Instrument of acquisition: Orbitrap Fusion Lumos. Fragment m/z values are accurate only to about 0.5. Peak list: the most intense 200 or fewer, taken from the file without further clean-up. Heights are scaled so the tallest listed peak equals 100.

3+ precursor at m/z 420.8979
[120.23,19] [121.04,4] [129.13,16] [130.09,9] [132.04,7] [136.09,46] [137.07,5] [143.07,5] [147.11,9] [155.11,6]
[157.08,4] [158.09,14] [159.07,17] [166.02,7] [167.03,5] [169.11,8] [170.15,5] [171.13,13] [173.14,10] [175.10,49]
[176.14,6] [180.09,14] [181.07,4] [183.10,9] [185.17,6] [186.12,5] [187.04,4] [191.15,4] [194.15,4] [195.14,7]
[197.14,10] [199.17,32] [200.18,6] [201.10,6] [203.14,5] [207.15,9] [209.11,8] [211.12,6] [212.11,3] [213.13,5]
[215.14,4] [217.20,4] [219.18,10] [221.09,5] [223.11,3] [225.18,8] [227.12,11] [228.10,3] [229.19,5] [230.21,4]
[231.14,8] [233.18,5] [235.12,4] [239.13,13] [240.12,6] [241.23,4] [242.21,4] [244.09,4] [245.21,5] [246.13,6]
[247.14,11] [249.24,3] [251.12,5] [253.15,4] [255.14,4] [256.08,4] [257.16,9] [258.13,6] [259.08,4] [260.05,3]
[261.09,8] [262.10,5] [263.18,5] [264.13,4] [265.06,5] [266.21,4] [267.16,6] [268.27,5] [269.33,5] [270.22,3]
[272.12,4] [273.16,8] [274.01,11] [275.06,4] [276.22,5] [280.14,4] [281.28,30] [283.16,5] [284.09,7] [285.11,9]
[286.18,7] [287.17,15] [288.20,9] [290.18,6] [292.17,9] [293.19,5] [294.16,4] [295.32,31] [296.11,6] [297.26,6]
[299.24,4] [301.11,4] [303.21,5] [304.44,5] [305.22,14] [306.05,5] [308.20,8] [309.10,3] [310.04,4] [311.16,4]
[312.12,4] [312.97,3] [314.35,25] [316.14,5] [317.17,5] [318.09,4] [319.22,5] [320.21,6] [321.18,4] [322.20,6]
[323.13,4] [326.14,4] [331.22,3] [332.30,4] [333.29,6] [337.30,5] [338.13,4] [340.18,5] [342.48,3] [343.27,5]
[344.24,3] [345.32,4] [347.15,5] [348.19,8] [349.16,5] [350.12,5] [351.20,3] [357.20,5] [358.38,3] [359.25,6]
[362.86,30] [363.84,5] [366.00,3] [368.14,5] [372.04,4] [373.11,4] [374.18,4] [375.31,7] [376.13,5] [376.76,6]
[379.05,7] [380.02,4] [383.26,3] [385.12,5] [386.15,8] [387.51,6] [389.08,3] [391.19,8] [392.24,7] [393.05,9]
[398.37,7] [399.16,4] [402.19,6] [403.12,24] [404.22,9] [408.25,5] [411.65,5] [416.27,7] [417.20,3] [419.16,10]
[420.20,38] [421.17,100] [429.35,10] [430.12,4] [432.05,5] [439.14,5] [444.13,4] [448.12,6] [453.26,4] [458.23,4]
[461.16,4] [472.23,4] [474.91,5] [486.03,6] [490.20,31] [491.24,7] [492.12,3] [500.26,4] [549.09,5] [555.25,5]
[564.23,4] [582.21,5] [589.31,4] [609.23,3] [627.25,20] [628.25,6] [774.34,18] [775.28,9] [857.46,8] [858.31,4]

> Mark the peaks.
175.10 = y1 | 199.17 = a2 | 490.20 = y4 | 314.35 = y5++ | 403.12 = y3 | 627.25 = y5 | 120.23 = imm(F) | 774.34 = y6 | 227.12 = b2 | 775.28 = y6 isotope | 404.22 = y3 isotope | 491.24 = y4 isotope | 290.18 = y2 | 322.20 = b3-H2O | 628.25 = y5 isotope | 340.18 = b3 | 461.16 = y7++

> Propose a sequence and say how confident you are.
LLLM(+15.99)FHSLDR
Estimated confidence: very high, 99%
Other contenders: n/a